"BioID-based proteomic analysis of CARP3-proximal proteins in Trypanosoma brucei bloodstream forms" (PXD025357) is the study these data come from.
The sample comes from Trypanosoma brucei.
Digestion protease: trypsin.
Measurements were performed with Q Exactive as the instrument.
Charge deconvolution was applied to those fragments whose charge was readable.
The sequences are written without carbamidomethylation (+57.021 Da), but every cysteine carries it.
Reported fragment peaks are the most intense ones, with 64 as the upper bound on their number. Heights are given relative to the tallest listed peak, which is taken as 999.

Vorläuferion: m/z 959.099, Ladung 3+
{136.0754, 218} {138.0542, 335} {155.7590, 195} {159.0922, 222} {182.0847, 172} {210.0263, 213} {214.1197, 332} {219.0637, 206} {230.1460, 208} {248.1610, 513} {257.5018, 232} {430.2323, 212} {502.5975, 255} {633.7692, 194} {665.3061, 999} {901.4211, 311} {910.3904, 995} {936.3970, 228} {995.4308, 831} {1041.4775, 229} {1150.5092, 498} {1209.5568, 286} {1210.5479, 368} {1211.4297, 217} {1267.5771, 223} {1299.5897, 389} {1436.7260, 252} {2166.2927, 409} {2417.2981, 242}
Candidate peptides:
1) VNDQTM[Oxidation]NSAPHPSSLADALNMGSSADTK - uncertain
Observed mass: 2874.275 Da
Interpreted peaks:
248.1610	y2
665.3061	y7
910.3904	y9
1209.5568	y12
901.4211	y18++
214.1197	b2
230.1460	y2-H2O
1150.5092	y23-H2O++